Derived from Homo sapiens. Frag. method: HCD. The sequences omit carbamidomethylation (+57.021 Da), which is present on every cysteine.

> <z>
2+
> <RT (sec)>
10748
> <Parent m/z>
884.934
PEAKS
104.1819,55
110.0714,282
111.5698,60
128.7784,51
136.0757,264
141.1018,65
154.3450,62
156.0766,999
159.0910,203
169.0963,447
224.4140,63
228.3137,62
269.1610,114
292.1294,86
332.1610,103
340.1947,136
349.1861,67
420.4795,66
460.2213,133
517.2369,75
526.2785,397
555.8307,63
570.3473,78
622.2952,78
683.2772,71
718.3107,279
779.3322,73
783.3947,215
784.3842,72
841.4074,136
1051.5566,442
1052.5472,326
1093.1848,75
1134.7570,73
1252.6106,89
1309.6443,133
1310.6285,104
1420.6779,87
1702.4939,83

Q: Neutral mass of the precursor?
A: In daltons, 1767.853, from (m/z − 1.00728) × 2.

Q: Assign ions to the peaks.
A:
y1 156.0766
y2 269.1610
y3 340.1947
y4 526.2785
y7 841.4074
y9 1051.5566
y11 1252.6106
y12 1309.6443
b2 169.0963
b3 332.1610
b4 460.2213
b5 517.2369
b7 718.3107
y13-NH3 1420.6779
a2 141.1018
internal YQ 292.1294
imm(H) 110.0714
imm(Y) 136.0757
imm(W) 159.0910

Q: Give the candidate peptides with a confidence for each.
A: PAYQGSNPISDIWAIH
Conf.: 0.99

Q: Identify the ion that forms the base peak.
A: For m/z 156.0766, the assignment is y1: the last residue (H), charge 1+.

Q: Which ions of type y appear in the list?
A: y1, y2, y3, y4, y7, y9, y11 and y12.

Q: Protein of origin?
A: Hydroxyacid-oxoacid transhydrogenase, mitochondrial (ADHFE1, Q8IWW8), residues 270 to 285.